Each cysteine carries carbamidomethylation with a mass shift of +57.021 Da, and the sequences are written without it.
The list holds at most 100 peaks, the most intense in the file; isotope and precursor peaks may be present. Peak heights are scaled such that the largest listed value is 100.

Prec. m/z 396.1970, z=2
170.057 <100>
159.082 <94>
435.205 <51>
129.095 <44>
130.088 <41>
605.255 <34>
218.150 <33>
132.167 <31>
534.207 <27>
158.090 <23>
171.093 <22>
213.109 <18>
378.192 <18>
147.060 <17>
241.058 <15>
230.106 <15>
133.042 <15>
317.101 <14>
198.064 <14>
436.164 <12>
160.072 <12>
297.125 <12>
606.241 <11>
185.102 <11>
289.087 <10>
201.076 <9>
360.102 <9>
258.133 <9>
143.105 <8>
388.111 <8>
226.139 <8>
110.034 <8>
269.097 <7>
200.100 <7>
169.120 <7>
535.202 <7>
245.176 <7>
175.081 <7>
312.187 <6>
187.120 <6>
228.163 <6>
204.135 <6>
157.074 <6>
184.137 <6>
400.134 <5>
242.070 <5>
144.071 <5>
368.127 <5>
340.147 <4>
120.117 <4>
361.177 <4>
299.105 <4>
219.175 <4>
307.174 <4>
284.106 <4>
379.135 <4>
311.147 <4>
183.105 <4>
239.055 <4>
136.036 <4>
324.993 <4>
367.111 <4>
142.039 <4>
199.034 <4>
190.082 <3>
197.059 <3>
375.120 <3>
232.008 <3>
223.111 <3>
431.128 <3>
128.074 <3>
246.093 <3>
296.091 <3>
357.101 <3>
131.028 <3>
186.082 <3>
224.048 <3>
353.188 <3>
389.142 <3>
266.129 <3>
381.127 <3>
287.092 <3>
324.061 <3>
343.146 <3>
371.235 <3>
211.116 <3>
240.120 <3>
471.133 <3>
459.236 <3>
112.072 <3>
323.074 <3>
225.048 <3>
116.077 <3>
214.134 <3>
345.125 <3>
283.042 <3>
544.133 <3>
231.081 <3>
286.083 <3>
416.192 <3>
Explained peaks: 218.150 y2+ +AK, 378.192 y3+ +C, 435.205 y4+ +G, 258.133 b2+ +WA, 130.088 y1-NH3+, 240.120 b2-H2O+, 133.042 immonium C(cam)
Top candidate: WAVGCAK [0.99]
Modified residues: only the fixed ones
Formula: C35H54N10O9S
Source protein: Isoleucine--tRNA ligase (ileS, Q8XA49)
Taxon: Escherichia coli
Measured neutral mass: 790.379 Da
Residues the ladder does not order: W1-A2, A6-K7

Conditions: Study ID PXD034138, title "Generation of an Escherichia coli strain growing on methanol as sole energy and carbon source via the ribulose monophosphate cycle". Material from Escherichia coli was analysed. Conditions of this sample: material: cells. The proteins were cleaved with trypsin. Measured on Orbitrap Fusion Lumos.